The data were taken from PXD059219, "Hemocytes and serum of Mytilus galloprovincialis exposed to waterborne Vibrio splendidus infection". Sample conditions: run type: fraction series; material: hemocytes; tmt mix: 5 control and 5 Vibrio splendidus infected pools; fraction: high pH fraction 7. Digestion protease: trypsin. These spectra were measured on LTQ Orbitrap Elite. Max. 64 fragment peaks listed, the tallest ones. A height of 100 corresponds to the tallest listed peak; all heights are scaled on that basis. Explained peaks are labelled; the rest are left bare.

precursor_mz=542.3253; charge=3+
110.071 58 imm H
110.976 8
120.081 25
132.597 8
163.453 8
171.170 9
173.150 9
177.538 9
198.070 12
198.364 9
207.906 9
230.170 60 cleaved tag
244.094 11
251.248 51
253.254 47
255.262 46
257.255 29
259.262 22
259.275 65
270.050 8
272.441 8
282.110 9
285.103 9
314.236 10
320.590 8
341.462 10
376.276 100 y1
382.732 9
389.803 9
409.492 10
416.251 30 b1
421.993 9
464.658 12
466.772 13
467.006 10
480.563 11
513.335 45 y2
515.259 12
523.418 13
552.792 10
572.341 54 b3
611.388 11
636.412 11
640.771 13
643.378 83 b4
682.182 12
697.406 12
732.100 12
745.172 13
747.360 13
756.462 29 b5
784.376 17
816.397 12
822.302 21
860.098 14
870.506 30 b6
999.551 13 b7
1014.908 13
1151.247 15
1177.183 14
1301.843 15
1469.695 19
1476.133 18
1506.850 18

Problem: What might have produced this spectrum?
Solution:
1) [TMT6plex]-WVGALNELHK[TMT6plex] (prob. 99%)